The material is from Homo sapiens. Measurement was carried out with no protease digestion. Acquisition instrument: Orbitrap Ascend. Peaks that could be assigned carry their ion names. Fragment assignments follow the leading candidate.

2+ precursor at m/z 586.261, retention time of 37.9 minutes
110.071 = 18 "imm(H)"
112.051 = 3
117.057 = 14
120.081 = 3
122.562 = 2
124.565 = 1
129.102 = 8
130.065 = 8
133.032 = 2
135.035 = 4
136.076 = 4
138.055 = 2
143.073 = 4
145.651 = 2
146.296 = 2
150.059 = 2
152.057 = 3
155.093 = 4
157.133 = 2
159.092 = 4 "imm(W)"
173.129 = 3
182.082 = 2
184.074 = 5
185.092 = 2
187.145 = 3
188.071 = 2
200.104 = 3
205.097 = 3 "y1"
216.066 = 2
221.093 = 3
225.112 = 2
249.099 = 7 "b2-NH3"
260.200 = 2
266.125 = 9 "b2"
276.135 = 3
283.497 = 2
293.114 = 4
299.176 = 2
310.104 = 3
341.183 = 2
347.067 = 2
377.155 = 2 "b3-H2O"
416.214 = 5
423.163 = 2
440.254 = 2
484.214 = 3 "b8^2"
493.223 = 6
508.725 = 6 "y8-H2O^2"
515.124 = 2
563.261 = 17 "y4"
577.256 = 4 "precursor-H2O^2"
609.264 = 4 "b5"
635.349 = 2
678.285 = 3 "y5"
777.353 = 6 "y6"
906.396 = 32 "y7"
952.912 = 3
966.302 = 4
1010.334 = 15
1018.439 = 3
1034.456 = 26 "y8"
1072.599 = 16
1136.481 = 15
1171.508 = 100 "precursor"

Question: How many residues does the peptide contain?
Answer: Peptide length = 9 residues.

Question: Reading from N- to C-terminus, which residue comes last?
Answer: W, that is, tryptophan.

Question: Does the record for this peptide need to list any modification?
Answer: Negative.

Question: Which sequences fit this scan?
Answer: HQEVDSRDW [0.99]

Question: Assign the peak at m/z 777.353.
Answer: Peak at m/z 777.353, assigned y6: the last 6 residues (VDSRDW), charge 1+.

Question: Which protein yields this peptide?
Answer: Histone-lysine N-methyltransferase SETD7 (SETD7, Q8WTS6), residues 252 to 260.